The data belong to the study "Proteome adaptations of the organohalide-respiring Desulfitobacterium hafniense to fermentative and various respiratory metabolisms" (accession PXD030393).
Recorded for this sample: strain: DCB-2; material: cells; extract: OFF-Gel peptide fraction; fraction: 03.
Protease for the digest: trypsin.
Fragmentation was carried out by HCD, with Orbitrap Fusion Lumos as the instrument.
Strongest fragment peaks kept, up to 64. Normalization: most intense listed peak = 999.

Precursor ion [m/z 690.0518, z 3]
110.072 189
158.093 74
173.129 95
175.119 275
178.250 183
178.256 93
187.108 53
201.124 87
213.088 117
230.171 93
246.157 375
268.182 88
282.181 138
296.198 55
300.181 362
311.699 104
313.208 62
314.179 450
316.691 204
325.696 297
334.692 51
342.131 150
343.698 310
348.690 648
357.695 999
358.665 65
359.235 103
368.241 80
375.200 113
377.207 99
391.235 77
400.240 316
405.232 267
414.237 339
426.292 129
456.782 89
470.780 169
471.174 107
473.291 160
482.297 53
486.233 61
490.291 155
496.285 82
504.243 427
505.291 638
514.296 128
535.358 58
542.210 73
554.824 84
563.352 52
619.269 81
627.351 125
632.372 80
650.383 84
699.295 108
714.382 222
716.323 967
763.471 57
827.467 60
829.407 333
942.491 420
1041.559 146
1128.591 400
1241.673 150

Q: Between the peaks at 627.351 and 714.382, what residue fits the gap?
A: The step is 87.031; serine (S) has residue mass 87.032 and matches it.

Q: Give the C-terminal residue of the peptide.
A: R (arginine).

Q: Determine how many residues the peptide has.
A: It contains 16 residues.

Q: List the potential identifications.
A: [+229.1629]-M[+15.9949]LHSIISVLLPDEEAR (confidence 99%)

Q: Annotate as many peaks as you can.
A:
immonium H 110.072
y1-NH3+ 158.093
int(SI-CO) 173.129
y1+ 175.119
int(SV) 187.108
int(SI) 201.124
int(PD) 213.088
tag ion 230.171
y2+ 246.157
b3++ 314.179
int(PDE) 342.131
b4-H2O++ 348.690
b4++ 357.695
y6++ 358.665
y3+ 375.200
b1+ 377.207
b5-H2O++ 405.232
b5++ 414.237
b2-CH4SO+ 426.292
b6++ 470.780
int(PDEE) 471.174
y4-H2O+ 486.233
b2+ 490.291
y4+ 504.243
b7-H2O++ 505.291
b7++ 514.296
int(PDEEA) 542.210
b8-H2O++ 554.824
b3-CH4SO+ 563.352
y5+ 619.269
b3+ 627.351
b4-CH4SO+ 650.383
y6-NH3+ 699.295
b4+ 714.382
y6+ 716.323
b5-CH4SO+ 763.471
b5+ 827.467
y7+ 829.407
y8+ 942.491
y9+ 1041.559
y10+ 1128.591
y11+ 1241.673

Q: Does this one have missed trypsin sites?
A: No missed sites.